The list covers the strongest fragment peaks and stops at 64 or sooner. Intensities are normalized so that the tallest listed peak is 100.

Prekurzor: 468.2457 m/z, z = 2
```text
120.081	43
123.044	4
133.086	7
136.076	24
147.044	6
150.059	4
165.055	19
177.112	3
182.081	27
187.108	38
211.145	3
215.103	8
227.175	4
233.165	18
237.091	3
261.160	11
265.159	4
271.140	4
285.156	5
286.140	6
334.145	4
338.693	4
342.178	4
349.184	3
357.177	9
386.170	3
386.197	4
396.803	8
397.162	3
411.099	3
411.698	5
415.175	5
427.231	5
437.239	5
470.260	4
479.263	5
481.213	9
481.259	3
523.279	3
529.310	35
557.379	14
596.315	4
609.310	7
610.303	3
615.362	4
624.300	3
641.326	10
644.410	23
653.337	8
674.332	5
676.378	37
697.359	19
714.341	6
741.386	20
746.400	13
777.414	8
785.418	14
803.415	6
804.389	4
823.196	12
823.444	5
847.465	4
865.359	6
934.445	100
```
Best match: DVAALNGLY (high, 99%)
Mods: none; Molecular formula: C42H66N10O14; Calculated monoisotopic mass: 934.4760 Da; Source protein: ER membrane protein complex subunit 10 (EMC10, Q5UCC4); Position in protein: 100-108; Species: Homo sapiens; Residues the ladder does not order: D1-V2, N6-G7
Peak labels:
| m/z | ion |
|---|---|
| 187.108 | a2 |
| 182.081 | y1 |
| 136.076 | imm Y |
| 641.326 | b7 |
| 357.177 | b4 |
| 215.103 | b2 |
| 286.140 | b3 |
| 470.260 | b5 |
| 624.300 | b7-NH3 |

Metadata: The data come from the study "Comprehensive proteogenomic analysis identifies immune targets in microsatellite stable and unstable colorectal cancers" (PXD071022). The material is from Homo sapiens. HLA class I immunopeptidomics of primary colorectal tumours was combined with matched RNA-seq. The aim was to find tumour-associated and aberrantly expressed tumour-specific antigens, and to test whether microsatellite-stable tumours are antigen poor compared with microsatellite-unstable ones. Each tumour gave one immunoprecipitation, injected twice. The sample: material: primary tumor tissue (colon); clinical group: colorectal adenocarcinoma; extract: HLA class I peptides (W6/32 immunoprecipitation). Keep in mind that nobody digested this sample with a protease before measuring it. Data acquired on Orbitrap Ascend.